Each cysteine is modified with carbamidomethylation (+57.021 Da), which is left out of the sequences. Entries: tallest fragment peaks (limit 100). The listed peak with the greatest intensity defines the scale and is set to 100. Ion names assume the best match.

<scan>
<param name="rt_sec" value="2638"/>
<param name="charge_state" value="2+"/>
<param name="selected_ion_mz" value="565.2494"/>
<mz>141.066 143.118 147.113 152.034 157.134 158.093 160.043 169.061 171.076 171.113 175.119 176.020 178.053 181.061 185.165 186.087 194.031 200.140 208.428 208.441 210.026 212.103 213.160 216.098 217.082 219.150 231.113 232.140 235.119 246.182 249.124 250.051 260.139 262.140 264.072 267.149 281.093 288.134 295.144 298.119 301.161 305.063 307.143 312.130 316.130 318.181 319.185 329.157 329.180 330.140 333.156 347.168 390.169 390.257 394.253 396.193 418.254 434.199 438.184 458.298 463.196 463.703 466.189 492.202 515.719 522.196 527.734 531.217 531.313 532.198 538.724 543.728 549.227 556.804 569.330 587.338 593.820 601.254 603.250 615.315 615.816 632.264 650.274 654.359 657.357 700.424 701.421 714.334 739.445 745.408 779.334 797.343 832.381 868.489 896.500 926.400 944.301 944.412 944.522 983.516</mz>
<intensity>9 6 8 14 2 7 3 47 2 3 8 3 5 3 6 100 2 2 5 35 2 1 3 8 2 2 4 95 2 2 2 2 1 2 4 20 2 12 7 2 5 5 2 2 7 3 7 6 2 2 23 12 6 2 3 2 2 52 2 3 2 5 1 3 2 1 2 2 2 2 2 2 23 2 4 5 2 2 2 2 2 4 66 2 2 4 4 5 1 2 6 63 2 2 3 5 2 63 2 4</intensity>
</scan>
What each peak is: {"y1 +R": 175.119, "y2 +G": 232.140, "y3 +N[+0.9840]": 347.168, "y4 +S": 434.199, "y5 +D": 549.227, "y6 +T": 650.274, "y7 +F": 797.343, "y8 +F": 944.412, "b2 +GQ": 186.087, "b3 +F": 333.156, "y3-H2O": 329.157, "y3-NH3": 330.140, "y5-H2O": 531.217, "y5-NH3": 532.198, "y6-H2O": 632.264, "y7-H2O": 779.334, "y7-H2O^2+": 390.169, "y8-H2O": 926.400, "y8-H2O^2+": 463.703, "y9-H2O^2+": 527.734, "b2-NH3": 169.061, "b3-NH3": 316.130, "b4-NH3": 463.196, "a2": 158.093, "int. TD": 217.082, "int. FT-H2O": 231.113, "int. FT": 249.124, "int. FF-CO": 267.149, "int. FF": 295.144, "int. FFT": 396.193}
Possible sequences:
  GQFFTDSN[+0.9840]GR	99%
Modified residues: deamidation on N8; Intensity explained: 72%; Bond coverage: 8 of 9; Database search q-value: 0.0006; Precursor neutral mass: 1128.484 Da; Stretches of unproven order: G1-Q2

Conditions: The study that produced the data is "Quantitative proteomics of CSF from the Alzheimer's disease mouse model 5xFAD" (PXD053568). The sample under study is from Mus musculus. Sample details: material: cerebrospinal fluid. Digestion: trypsin. MS instrument: Q Exactive HF | fragmentation: HCD.